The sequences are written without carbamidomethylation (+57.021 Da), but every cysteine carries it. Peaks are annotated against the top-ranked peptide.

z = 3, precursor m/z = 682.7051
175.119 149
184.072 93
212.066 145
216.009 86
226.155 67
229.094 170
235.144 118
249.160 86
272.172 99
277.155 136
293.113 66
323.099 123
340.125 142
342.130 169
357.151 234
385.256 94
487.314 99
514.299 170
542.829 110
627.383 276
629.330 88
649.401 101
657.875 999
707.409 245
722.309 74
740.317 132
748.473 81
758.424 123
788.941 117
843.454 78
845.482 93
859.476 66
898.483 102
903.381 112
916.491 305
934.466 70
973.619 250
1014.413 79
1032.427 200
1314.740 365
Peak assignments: {"y(1) +R": 175.119, "y(5)": 649.401, "y(6) +V": 748.473, "y(8) +PK": 973.619, "y(8)^2+": 487.314, "y(11) +PDE": 1314.740, "y(11)^2+": 657.875, "y(12)^2+ +V": 707.409, "y(13)^2+ +Y": 788.941, "y(14)^2+ +L": 845.482, "b(2) +NN": 229.094, "b(3) +Q": 357.151, "y(9)-H2O^2+": 542.829, "b(2)-NH3": 212.066, "b(3)-NH3": 340.125, "internal-PK": 226.155, "internal-LY-CO": 249.160, "internal-LY": 277.155, "internal-PDE": 342.130}
Possible sequences:
* NNQLYVPDEPKVYLVVR, very high
Modifications: none
Theoretical neutral mass: 2045.0946 Da
Explained intensity: 60%
Species: Giardia duodenalis
Order not shown by the fragments: P7-E9, P10-K11, Y13-V16
Probable second peptide in the scan: EHGTTVDYEVGTMIELPR (3+, m/z 683.00): y(2) 272.172, y(3) 385.256, y(4) 514.299, y(5) 627.383, b(7) 740.317, y(6) 758.424, y(7) 859.476, b(8) 903.381, y(8) 916.491, b(9) 1032.427

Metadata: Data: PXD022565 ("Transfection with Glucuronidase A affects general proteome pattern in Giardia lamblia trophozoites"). Species sampled: Giardia duodenalis assemblage B. Conditions of this sample: strain: WBC6; material: trophozoites; genotype: wild type (untransfected); medium: modified TYI-S-33. Digestion was done with trypsin. The spectra come from Q Exactive HF, and fragmentation was by HCD.